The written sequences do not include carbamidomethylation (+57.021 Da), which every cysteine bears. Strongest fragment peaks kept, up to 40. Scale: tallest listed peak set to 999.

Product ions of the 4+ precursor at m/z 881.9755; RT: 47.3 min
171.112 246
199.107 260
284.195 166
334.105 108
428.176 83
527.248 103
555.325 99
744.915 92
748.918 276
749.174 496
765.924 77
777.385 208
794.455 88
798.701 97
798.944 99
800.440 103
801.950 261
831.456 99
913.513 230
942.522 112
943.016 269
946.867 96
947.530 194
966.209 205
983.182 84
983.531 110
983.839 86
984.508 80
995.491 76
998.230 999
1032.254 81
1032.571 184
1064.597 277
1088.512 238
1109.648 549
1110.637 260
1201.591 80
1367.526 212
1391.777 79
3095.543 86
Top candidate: SDMPTPGTSATPGLRPGLGKPPAIDPLVNQAAAGLR via the M+1 peak (prob. 60%); or another sequence or form (prob. 40%)
Neutral mass: 3523.873 Da (M+1 peak)
Peak assignments: 800.440 = y(8), 1109.648 = y(11), 555.325 = y(11)++, 801.950 = y(16)++, 794.455 = y(24)+++, 946.867 = y(29)+++, 998.230 = y(31)+++, 334.105 = b(3), 1391.777 = y(14)-NH3, 744.915 = y(15)-NH3++, 942.522 = y(19)-NH3++, 943.016 = y(19)-NH3++ isotope

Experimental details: This sample is of Homo sapiens origin. The sample was digested using trypsin. The data were collected using HCD fragmentation.